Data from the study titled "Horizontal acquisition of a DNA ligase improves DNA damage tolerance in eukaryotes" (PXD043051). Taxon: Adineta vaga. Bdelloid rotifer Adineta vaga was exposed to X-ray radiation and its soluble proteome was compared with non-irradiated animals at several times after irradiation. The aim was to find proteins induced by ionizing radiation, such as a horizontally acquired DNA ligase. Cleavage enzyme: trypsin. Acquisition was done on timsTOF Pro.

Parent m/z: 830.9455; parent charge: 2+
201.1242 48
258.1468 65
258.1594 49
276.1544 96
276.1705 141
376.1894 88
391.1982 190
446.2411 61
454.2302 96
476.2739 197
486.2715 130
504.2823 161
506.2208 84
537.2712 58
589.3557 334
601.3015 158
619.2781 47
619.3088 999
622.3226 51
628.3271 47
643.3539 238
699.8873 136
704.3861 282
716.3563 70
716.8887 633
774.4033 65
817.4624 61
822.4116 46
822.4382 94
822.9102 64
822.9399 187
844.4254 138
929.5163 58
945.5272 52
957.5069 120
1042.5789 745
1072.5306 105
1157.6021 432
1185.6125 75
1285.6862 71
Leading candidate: not identified
Neutral mass: 1659.876 Da